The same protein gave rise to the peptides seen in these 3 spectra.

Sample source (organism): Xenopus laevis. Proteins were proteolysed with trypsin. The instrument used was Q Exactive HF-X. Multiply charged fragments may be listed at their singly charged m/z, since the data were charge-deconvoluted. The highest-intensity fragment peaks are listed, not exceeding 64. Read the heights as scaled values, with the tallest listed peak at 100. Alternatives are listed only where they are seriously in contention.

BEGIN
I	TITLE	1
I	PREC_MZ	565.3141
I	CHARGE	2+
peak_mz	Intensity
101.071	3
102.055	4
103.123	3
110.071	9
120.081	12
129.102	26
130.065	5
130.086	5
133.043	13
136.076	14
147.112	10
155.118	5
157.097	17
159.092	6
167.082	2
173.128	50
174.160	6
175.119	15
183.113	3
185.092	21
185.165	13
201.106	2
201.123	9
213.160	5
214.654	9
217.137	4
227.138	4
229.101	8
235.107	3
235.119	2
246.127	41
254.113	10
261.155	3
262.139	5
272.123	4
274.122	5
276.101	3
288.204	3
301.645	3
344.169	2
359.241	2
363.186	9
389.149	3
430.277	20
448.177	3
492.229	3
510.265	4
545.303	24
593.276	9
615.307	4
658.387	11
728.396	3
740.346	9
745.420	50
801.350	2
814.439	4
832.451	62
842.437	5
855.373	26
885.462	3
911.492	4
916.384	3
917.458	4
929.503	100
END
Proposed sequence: SLPSSIDAAIR
ID confidence: secure
Peak annotations: internal PS-CO (157.097), internal PS-H2O (167.082), a2 (173.128), y1 (175.119), b2-H2O (183.113), internal PS (185.092), b2 (201.123), internal PSS-H2O (254.113), internal PSS (272.123), y2 (288.204), y3 (359.241), y4 (430.277), y5 (545.303), y6 (658.387), y7-NH3 (728.396), y7 (745.420), y8-H2O (814.439), y8 (832.451), y9-H2O (911.492), y9 (929.503)

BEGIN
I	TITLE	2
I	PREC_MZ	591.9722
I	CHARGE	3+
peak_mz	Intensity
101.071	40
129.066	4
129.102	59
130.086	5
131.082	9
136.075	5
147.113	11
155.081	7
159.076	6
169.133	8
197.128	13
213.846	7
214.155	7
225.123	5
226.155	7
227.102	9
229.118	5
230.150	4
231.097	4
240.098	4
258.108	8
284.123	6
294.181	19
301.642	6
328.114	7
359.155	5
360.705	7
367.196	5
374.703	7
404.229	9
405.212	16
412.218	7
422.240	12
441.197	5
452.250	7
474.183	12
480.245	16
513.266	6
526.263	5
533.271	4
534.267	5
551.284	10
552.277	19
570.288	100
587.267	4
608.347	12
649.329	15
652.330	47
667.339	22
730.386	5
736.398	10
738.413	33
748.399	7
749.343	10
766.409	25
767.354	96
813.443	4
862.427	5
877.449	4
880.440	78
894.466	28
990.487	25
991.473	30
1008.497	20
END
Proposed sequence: GTKPEGPVQIDTEQFK
ID confidence: secure
Peak annotations: immonium Q (101.071), y1-H2O (129.102), y1-NH3 (130.086), a2 (131.082), y1 (147.113), internal GP (155.081), b2 (159.076), internal PV-CO (169.133), internal PV (197.128), internal KP (226.155), internal PE (227.102), internal ID (229.118), internal TK (230.150), internal TE (231.097), internal EQ-H2O (240.098), internal EQ (258.108), internal PEG (284.123), y2 (294.181), internal TEQ (359.155), b4-NH3 (367.196), b8-H2O++ (374.703), y3-H2O (404.229), y3-NH3 (405.212), internal KPEG (412.218), y3 (422.240), internal DTEQ (474.183), internal PEGPV (480.245), b5 (513.266), y4-H2O (533.271), y4 (551.284), b6-H2O (552.277), b6 (570.288), b7-H2O (649.329), y5 (652.330), b7 (667.339), a8 (738.413), b8-H2O (748.399), y6-H2O (749.343), b8 (766.409), y6 (767.354), y7-H2O (862.427), y7 (880.440), b9 (894.466), y8-H2O (990.487), y8-NH3 (991.473), y8 (1008.497)

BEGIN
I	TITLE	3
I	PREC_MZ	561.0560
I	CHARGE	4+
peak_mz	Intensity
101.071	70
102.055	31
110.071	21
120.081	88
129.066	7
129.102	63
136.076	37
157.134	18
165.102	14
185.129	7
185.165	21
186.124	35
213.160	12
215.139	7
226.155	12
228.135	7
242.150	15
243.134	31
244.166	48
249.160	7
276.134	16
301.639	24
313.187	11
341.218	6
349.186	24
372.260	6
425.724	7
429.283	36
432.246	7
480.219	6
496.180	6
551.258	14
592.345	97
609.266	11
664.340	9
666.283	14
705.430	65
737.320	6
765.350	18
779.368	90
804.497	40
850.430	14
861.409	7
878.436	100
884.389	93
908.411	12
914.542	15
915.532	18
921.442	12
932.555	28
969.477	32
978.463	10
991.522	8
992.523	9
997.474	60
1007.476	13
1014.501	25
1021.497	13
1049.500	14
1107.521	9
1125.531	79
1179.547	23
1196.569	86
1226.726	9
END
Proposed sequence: FQLHQDDIQAIQVLYGKPK
ID confidence: secure
Peak annotations: immonium Q (101.071), immonium H (110.071), immonium F (120.081), y1-H2O (129.102), immonium Y (136.076), internal AI-CO (157.134), internal AI (185.129), internal VL-CO (185.165), internal GK (186.124), internal VL (213.160), y2-H2O (226.155), internal QV (228.135), internal QL (242.150), y2 (244.166), b2 (276.134), internal IQA (313.187), internal IQV (341.218), internal YGK (349.186), y3 (372.260), y4 (429.283), internal HQDD (496.180), y5 (592.345), y6 (705.430), y7 (804.497), b7 (884.389), y8-NH3 (915.532), y8 (932.555), a8 (969.477), b8 (997.474), b9-H2O (1107.521), b9 (1125.531), b10-NH3 (1179.547), b10 (1196.569)

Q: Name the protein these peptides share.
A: Matrix metalloproteinase-18-like (LOC108699276, A0A1L8FB35).

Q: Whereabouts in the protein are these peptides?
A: GTKPEGPVQIDTEQFK (54-69), FQLHQDDIQAIQVLYGKPK (300-318), SLPSSIDAAIR (411-421).

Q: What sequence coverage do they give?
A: 46 of 573 residues, which is 8%.